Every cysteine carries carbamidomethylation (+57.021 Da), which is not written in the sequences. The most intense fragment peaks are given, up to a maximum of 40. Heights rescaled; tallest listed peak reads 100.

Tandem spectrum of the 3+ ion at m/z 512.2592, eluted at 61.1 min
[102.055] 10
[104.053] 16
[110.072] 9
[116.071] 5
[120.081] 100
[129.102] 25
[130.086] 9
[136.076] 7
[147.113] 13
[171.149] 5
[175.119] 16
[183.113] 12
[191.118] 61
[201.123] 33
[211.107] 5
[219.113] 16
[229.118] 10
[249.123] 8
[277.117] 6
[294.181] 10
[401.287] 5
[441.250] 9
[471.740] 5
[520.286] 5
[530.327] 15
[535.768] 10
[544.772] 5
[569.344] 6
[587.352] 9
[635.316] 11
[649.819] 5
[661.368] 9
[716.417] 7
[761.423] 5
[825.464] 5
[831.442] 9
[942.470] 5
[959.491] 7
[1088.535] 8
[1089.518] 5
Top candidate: AFEVEQDFKFFK
Conf.: 0.99
Other candidates: none
PTMs: none
Calculated monoisotopic mass: 1533.7504 Da
Mass error: +3.5 ppm
Protein's organism: Homo sapiens
Observed mass: 1533.756 Da
Residues the ladder does not order: A1-F2, E3-V4
Peak annotations: y(1) = 147.113 | y(2) = 294.181 | y(3) = 441.250 | y(4) = 569.344 | y(5) = 716.417 | y(6) = 831.442 | y(7) = 959.491 | y(8) = 1088.535 | y(8)^2 = 544.772 | b(2) = 219.113 | y(1)-H2O = 129.102 | y(1)-NH3 = 130.086 | y(7)-NH3 = 942.470 | y(7)-NH3^2 = 471.740 | y(8)-H2O^2 = 535.768 | y(10)-H2O^2 = 649.819 | a(2) = 191.118 | int EV-CO = 201.123 | int EV-H2O = 211.107 | int EV = 229.118 | int FE-CO = 249.123 | int FE = 277.117 | immonium E = 102.055 | immonium F = 120.081

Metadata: The material is from Homo sapiens. The protease here was trypsin. The technique used to fragment the peptides was HCD.